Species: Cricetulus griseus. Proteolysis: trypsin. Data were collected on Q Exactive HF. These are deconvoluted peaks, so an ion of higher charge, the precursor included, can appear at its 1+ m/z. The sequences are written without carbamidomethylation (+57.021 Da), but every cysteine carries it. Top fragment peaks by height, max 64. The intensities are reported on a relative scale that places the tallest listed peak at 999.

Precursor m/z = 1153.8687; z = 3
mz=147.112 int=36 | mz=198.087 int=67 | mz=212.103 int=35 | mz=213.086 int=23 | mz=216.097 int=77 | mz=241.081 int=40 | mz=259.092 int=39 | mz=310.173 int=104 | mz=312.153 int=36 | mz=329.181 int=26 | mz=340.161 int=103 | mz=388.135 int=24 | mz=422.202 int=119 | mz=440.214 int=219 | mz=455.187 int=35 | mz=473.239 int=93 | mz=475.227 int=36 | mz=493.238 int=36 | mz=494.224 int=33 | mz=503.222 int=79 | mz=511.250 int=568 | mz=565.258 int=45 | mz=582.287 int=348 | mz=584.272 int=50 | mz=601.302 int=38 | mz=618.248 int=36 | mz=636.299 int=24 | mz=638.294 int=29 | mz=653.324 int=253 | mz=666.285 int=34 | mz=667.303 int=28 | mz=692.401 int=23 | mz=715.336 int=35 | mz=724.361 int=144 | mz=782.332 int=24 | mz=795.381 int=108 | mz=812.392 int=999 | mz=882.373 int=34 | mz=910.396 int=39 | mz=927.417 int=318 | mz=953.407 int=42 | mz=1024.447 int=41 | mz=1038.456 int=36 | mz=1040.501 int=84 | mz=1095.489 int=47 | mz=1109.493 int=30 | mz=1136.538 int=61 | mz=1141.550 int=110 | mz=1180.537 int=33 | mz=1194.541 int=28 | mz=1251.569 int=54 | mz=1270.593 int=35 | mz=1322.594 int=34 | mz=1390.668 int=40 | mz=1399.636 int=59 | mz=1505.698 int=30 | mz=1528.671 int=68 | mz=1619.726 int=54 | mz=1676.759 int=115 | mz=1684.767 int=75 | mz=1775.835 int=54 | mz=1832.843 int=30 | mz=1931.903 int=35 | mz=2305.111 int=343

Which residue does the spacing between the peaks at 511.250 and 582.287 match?
They sit 71.037 apart, and that matches alanine (A) (residue mass 71.037).

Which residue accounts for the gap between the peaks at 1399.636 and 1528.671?
It works out to 129.035, which fits glutamate (E) (residue mass 129.043).

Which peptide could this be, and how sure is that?
[Gln->pyro-Glu]-QLSQAAAAAATNHTADNGVGVEEETLDPNQYYK
ID confidence: 99%

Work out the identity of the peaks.
812.392	y(6)+
511.250	b(5)+
582.287	b(6)+
927.417	y(7)+
653.324	b(7)+
440.214	b(4)+
724.361	b(8)+
422.202	b(4)-H2O+
1676.759	b(18)+
1141.550	y(9)+
310.173	y(2)+
340.161	int. PNQ
473.239	y(3)+
1040.501	y(8)+
503.222	int. PNQY
216.097	int. SQ
1684.767	y(14)+
1528.671	y(12)+
198.087	int. SQ-H2O
1399.636	y(11)+
1619.726	b(17)+
1775.835	b(19)+
584.272	y(4)-NH3+
565.258	b(6)-NH3+
241.081	int. EE-H2O
1390.668	b(15)+
259.092	int. EE
910.396	y(7)-NH3+
601.302	y(4)+
312.153	b(3)+
493.238	b(5)-H2O+
147.112	y(1)+
212.103	int. PN
455.187	int. DPNQ
1931.903	b(21)+
715.336	y(5)+
1270.593	y(10)+
666.285	int. PNQYY
494.224	b(5)-NH3+
1505.698	b(16)+
1832.843	b(20)+
329.181	int. LSQ
388.135	int. EEE
636.299	b(7)-NH3+
213.086	int. DP